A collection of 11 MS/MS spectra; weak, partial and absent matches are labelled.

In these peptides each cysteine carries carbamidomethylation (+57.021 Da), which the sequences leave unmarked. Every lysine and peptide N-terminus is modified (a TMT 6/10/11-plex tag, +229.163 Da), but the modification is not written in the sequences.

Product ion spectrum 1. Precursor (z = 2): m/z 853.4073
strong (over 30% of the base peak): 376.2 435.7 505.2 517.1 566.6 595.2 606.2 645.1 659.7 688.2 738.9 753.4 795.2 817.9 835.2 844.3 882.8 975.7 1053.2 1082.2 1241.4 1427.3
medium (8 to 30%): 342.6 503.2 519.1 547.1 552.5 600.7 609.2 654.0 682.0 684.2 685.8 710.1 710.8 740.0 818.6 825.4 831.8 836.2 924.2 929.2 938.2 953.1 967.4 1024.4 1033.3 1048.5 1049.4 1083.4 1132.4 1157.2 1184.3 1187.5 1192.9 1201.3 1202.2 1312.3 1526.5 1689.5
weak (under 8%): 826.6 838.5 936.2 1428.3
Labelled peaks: no assignments
Possible sequences: no reliable match

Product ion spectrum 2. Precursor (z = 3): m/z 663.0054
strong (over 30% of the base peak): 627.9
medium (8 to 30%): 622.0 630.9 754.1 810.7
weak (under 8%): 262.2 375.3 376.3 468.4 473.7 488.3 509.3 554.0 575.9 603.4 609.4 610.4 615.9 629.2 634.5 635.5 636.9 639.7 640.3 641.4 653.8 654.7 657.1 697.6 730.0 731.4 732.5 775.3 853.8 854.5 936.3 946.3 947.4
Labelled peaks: no assignments
Possible sequences: unknown

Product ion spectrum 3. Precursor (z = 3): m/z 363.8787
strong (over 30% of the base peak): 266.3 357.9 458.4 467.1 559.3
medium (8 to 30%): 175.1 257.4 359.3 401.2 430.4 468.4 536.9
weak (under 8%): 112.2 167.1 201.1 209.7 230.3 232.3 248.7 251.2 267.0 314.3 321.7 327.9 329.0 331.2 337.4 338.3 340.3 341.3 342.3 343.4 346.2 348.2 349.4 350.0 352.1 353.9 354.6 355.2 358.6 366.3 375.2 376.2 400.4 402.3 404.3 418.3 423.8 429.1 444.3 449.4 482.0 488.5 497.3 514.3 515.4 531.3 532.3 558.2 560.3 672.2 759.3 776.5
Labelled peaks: 175.1 y1, 418.3 y3, 266.3 y4²⁺, 366.3 y6²⁺, 359.3 b1, 430.4 b2, 559.3 b3, 458.4 b6²⁺, 401.2 y3-NH3, 257.4 y4-H2O²⁺, 357.9 prec-H2O³⁺, 560.3 b3 iso1
Possible sequences:
* EAELSRR	90%
Chemical formula: C42[13C]4H81N14[15N]O15
Precursor error: +0.1 ppm
Bonds covered: 5 of 6
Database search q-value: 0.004

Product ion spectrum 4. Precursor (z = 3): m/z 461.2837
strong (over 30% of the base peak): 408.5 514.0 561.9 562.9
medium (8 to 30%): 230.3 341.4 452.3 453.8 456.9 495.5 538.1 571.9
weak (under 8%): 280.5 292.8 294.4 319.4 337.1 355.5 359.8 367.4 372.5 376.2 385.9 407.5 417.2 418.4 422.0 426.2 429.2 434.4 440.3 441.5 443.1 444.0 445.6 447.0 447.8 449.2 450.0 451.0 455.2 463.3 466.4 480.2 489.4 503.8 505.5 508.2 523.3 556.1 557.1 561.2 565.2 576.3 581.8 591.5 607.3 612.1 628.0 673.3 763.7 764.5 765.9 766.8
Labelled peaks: no assignments
Possible sequences: unassigned

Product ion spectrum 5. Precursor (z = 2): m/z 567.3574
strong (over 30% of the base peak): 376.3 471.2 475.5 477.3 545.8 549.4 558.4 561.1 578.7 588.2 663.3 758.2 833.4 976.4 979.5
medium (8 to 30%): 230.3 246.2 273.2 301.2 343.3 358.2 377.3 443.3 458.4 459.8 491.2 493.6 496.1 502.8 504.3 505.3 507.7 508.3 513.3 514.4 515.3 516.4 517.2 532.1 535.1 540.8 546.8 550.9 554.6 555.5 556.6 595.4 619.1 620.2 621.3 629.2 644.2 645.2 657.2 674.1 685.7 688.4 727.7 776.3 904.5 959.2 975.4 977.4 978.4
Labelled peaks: no assignments
Possible sequences: none found

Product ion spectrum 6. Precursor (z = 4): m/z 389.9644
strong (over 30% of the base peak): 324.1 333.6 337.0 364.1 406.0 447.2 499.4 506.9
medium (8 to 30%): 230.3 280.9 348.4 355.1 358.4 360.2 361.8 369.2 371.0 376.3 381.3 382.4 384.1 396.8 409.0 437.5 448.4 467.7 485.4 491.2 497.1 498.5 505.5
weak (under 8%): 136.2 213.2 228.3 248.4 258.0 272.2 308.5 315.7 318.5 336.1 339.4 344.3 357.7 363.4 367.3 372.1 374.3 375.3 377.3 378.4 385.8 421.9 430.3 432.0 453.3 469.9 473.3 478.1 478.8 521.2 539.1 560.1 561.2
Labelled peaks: no assignments
Possible sequences: no reliable match

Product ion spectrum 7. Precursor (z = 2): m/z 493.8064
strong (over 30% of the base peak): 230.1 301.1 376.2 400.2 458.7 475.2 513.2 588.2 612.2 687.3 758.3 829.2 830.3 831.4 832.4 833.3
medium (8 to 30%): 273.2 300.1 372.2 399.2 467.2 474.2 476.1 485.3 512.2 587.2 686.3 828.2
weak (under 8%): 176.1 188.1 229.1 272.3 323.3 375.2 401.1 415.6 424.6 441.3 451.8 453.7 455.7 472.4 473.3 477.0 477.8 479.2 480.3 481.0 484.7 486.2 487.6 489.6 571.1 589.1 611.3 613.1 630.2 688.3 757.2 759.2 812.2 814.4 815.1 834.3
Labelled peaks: no assignments
Possible sequences: unknown

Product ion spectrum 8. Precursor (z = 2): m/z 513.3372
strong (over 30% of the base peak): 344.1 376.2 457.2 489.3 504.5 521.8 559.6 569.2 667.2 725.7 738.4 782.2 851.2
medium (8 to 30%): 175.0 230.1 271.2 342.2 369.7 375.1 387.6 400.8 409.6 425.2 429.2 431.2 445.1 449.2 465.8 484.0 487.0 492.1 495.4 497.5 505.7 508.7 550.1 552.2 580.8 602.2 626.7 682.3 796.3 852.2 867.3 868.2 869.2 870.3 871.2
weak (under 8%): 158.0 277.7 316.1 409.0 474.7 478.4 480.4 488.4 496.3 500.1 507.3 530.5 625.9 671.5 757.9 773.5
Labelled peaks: 175.0 y1, 569.2 y5, 682.3 y6, 344.1 b1, 457.2 b2, 667.2 b4, 738.4 b5, 158.0 y1-NH3, 316.1 a1, 429.2 a2, 504.5 prec-H2O²⁺
Possible sequences:
* NLPLALR	55%
* something else	45%

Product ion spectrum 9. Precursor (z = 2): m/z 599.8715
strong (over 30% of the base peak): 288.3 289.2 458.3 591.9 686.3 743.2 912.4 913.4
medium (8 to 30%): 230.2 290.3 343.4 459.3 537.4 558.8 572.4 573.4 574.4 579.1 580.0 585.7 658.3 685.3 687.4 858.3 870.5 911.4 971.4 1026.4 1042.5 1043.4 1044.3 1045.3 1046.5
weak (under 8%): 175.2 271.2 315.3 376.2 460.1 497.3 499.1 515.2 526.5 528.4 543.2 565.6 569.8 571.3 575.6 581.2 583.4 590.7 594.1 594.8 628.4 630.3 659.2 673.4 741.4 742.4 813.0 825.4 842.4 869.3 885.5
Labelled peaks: 288.3 y2, 572.4 b4, 685.3 b5, 911.4 b7, 271.2 y2-NH3, 497.3 y4-NH3, 591.9 prec-NH3²⁺
Possible sequences:
* TGAIIPELR	55%
* something else	45%

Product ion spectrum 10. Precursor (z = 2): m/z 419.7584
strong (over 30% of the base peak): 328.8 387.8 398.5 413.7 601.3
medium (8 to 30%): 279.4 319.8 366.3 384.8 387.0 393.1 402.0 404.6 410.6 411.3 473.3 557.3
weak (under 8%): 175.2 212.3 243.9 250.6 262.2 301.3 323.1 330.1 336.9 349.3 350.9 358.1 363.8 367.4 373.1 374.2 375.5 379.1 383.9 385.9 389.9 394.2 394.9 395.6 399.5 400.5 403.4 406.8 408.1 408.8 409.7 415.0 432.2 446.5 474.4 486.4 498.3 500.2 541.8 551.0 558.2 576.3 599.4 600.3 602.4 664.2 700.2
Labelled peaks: no assignments
Possible sequences: no peptide assigned

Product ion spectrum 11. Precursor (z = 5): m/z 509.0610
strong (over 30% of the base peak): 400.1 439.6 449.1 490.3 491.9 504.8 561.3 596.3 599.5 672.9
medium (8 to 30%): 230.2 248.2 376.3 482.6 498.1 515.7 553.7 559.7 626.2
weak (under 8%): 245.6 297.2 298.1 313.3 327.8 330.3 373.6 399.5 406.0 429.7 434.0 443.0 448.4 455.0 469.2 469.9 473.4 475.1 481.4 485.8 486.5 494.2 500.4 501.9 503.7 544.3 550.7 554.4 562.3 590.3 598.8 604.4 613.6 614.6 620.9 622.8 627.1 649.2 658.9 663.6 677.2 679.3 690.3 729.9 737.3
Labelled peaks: no assignments
Possible sequences: unidentified

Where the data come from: This sample is of Mus musculus origin. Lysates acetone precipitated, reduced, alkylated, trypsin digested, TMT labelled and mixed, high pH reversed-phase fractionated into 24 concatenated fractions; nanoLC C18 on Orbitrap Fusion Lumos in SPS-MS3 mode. The protein sample was treated with trypsin for digestion. The technique used to fragment the peptides was CID. MS2 resolution: low (0.5 m/z tolerance).